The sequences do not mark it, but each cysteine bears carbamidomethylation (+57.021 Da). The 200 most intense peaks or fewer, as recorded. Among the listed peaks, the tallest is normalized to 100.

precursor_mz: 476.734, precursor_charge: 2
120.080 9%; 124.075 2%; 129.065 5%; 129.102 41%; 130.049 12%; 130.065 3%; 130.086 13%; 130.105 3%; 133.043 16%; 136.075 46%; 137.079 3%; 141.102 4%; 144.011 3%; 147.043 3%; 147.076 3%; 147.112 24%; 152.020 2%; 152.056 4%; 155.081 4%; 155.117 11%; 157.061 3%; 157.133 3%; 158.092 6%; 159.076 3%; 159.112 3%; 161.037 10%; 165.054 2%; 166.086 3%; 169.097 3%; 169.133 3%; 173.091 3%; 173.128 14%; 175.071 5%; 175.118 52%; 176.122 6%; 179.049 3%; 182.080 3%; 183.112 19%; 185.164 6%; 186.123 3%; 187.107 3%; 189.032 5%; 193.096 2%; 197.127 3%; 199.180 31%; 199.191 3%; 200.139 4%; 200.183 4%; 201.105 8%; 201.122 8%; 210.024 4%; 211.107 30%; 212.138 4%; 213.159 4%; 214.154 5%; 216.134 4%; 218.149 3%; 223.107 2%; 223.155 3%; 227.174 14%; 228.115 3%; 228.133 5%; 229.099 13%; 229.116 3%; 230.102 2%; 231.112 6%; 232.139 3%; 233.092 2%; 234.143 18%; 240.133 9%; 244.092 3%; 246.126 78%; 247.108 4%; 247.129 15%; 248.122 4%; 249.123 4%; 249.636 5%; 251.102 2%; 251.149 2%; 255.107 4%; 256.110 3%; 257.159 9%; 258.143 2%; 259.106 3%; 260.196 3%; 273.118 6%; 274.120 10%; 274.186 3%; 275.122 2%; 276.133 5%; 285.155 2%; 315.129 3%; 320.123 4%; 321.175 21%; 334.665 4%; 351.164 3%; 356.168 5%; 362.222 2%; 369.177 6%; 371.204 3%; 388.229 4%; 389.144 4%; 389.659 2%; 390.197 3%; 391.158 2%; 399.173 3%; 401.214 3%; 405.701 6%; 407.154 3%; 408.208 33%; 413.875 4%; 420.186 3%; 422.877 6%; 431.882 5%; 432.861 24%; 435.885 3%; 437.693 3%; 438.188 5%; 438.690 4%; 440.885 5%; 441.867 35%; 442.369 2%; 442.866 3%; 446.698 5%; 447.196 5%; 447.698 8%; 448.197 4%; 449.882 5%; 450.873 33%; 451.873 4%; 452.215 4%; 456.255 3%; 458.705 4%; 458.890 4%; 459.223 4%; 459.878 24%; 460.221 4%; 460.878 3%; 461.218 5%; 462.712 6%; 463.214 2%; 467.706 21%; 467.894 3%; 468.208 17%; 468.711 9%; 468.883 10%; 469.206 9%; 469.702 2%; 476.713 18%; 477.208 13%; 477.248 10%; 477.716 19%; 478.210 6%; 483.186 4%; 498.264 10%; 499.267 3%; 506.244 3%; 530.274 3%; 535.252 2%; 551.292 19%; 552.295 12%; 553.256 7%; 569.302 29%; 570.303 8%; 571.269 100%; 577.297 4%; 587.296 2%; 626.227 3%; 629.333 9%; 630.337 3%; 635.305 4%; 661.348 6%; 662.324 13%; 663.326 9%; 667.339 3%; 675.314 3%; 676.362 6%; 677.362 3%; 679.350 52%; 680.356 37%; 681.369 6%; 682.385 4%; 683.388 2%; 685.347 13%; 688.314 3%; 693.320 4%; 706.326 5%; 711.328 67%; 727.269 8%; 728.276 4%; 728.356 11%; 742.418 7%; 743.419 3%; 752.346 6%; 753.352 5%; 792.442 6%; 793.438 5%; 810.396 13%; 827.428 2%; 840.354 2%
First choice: CIQYNVR (firm, 98%)
Elemental formula: C40H65N13O12S | Theoretical neutral mass: 951.4596 Da | Matched intensity: 22% | Cleavages seen: 5 of 6 | Observed mass: 951.453 Da | Specificity: one end was not made by the enzyme
Explained peaks: 133.043 (a1), 136.075 (Imm-Y), 137.079 (Imm-Y iso1), 158.092 (y1-NH3), 175.118 (y1), 176.122 (y1 iso1), 246.126 (a2), 247.129 (a2 iso1), 257.159 (y2-NH3), 274.120 (b2), 274.186 (y2), 275.122 (b2 iso1), 371.204 (y3-NH3), 388.229 (y3), 551.292 (y4), 552.295 (y4 iso1), 662.324 (y5-NH3), 663.326 (y5-NH3 iso1), 679.350 (y5), 680.356 (y5 iso1)

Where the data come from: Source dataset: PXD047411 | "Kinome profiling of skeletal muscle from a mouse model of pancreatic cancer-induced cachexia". The biological material was derived from Mus musculus. Sample conditions: strain: C57BL/6J; material: quadriceps muscle; extract: multiplexed kinase inhibitor bead enrichment. Digestion: trypsin. Precursors were fragmented using HCD; instrument: Q Exactive HF.